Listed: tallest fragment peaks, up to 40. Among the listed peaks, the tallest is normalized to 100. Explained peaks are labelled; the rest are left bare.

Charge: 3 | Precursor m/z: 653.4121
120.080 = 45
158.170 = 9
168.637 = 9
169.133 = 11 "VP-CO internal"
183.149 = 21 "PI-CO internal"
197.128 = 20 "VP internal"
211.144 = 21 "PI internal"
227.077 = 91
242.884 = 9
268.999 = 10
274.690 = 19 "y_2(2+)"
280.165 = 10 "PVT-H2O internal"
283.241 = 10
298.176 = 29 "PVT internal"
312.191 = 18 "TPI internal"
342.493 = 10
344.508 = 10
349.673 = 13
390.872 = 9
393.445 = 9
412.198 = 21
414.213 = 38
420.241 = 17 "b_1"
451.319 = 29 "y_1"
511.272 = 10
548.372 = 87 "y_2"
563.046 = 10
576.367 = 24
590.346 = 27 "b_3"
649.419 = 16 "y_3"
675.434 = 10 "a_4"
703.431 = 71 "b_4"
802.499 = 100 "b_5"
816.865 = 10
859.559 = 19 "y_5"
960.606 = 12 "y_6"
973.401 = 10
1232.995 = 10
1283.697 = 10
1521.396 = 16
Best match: (tmtpro)-N(deam)GLLVPVTPITPK(tmtpro) 99%
Monoisotopic mass: 1957.2109 Da; Precursor error: +1.8 ppm; Explained intensity: 58%; Cleavages seen: 9 of 12; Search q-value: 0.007

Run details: Proteolysis: trypsin. Mass spectrometer used: Orbitrap Exploris 480. Processing: isotope clusters collapsed and converted to charge 1; other peaks left as measured.